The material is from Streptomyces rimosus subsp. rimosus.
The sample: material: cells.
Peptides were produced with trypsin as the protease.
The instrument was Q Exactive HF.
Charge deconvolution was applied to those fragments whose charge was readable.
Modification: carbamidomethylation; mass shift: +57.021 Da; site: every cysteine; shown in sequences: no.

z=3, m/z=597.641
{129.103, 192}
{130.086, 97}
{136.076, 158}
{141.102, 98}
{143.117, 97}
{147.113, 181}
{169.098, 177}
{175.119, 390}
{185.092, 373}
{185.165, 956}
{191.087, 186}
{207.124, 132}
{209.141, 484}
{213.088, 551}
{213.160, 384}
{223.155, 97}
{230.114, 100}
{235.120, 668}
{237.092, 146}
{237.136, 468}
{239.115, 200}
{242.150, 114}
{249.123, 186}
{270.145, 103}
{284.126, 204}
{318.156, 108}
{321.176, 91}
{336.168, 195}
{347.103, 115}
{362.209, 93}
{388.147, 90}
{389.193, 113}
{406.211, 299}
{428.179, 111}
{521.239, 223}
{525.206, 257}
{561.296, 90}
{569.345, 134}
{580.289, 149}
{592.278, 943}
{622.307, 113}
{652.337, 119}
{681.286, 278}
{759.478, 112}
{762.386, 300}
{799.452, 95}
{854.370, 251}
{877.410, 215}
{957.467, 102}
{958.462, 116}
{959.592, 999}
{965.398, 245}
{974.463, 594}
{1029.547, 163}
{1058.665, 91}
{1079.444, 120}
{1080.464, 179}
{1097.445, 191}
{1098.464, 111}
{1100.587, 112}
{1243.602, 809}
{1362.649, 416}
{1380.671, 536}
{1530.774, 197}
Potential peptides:
1. VLTPHPATPDAVADCVK: 99%
Matched intensity: 59% | Bond coverage: 11 of 16 | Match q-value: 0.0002 | Taxon: Streptomyces rimosus | Precursor neutral mass: 1789.901 Da | Residues whose order the peaks leave open: V1-L2, T3-P4, P6-T8, C15-V16
Explained peaks:
129.103,y1-H2O
130.086,y1-NH3
141.102,int. PA-CO
147.113,y1
169.098,int. PA
185.092,int. PD-CO
185.165,a2
207.124,int. PH-CO
213.088,int. PD
213.160,b2
235.120,int. PH
242.150,int. AVA
270.145,int. PAT
284.126,int. PDA
318.156,int. TPH-H2O
336.168,int. TPH
347.103,int. ADC
389.193,y3-NH3
406.211,y3
521.239,y4
592.278,y5
622.307,y12^2
762.386,y7
799.452,b8-H2O
877.410,y8
974.463,y9
1029.547,b10
1100.587,b11
1243.602,y12
1362.649,y13-H2O
1380.671,y13